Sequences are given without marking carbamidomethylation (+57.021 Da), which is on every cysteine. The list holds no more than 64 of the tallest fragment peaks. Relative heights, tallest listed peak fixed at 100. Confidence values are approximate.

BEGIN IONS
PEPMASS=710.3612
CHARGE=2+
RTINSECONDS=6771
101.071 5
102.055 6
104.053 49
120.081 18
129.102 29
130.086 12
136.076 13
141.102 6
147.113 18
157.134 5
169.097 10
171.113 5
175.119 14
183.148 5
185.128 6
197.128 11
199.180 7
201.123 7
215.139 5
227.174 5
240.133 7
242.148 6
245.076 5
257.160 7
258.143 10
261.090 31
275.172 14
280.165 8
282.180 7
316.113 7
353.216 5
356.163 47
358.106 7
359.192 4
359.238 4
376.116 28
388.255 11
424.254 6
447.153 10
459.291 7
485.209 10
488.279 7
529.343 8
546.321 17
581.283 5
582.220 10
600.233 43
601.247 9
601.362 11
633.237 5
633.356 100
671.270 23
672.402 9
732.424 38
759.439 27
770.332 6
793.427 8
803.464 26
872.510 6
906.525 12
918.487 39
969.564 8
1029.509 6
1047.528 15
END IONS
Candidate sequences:
  QLMEDAVSSALQK: 99%
Mods: none; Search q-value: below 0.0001; Protein: Stage V sporulation protein AD (BATR1942_09985, A0ABM5LYG5); Residues: 57-69; Protein's organism: Bacillus atrophaeus
Ions assigned: {"a(1)": 101.071, "E immonium": 102.055, "M immonium": 104.053, "y(1)-H2O": 129.102, "y(1)-NH3": 130.086, "y(1)": 147.113, "internal AL-CO": 157.134, "internal AV": 171.113, "internal AL": 185.128, "b(2)": 242.148, "internal ED": 245.076, "y(2)-H2O": 257.160, "y(2)-NH3": 258.143, "internal ME": 261.090, "y(2)": 275.172, "internal EDA": 316.113, "b(3)-NH3": 356.163, "internal MED-H2O": 358.106, "internal SSAL": 359.192, "internal MED": 376.116, "y(3)": 388.255, "internal MEDA": 447.153, "y(4)": 459.291, "b(4)-NH3": 485.209, "y(5)": 546.321, "b(5)-NH3": 600.233, "y(6)": 633.356, "b(6)-NH3": 671.270, "y(7)": 732.424, "b(7)-NH3": 770.332, "y(8)": 803.464, "y(9)": 918.487, "y(10)-H2O": 1029.509, "y(10)": 1047.528}

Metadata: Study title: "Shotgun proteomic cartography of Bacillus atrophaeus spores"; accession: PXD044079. The sample comes from Bacillus atrophaeus ATCC 9372. Experimental condition: strain: ATCC 9372; material: spores; extract: SDS-PAGE single band, trypsin digest. Enzyme used for proteolysis: trypsin. The peptides were measured on Q Exactive HF.